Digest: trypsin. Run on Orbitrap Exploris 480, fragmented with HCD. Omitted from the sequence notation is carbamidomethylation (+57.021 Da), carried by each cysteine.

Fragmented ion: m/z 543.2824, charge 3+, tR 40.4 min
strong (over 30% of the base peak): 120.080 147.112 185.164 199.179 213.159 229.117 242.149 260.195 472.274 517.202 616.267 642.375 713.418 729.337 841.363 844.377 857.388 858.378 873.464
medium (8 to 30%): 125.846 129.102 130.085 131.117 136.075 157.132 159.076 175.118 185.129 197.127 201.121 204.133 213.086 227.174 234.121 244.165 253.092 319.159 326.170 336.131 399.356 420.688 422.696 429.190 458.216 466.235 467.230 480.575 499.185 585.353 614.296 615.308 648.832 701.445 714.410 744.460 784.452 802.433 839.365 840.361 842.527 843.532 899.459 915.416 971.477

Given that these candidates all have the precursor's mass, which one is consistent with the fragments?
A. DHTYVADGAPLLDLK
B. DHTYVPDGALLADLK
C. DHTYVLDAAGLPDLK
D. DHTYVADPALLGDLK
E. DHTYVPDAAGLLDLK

DHTYVLDAAGLPDLK, labeled C. The number of matched b and y ions is 5 for A, 5 for B, 14 for C, 5 for D and 5 for E.

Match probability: 99%
Annotated peaks: y1-H2O 129.102, y1-NH3 130.085, imm Y 136.075, y1 147.112, int. AGL 242.149, b2 253.092, y2 260.195, int. LPD 326.170, b3-H2O 336.131, b7^2 422.696, b8^2 458.216, y4 472.274, b4-H2O 499.185, b4 517.202, y5 585.353, b5 616.267, y6 642.375, y7 713.418, y8 784.452, b7 844.377, b8 915.416